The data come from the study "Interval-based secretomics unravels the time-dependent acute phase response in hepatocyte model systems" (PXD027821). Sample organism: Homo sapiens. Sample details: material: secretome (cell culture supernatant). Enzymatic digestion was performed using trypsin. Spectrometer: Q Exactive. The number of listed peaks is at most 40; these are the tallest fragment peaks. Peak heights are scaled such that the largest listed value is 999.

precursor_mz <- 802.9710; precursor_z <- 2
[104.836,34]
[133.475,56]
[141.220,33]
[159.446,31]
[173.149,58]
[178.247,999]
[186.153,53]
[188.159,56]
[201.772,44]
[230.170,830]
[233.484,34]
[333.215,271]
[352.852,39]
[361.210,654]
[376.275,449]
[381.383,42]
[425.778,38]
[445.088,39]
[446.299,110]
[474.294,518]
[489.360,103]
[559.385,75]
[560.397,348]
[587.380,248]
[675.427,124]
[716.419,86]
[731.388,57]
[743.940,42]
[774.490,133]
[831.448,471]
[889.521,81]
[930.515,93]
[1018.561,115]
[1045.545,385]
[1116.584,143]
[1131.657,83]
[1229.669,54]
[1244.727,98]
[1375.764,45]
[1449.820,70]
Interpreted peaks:
376.275 y1
489.360 y2
560.397 y3
675.427 y4
774.490 y5
889.521 y6
1018.561 y7
1131.657 y8
1244.727 y9
361.210 b1
474.294 b2
587.380 b3
716.419 b4
831.448 b5
930.515 b6
1045.545 b7
1116.584 b8
1229.669 b9
333.215 a1
446.299 a2
559.385 a3
230.170 cleaved tag
Plausible peptides:
- (tmt)-MLIEDVDALK(tmt) 99%
Modified residues: a TMT 6/10/11-plex tag on the N-terminus and a TMT 6/10/11-plex tag on K10; Calculated monoisotopic mass: 1603.9261 Da; Error: +0.9 ppm; Cleavages seen: 9 of 9; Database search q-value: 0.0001; Organism: Homo sapiens; Measured neutral mass: 1603.927 Da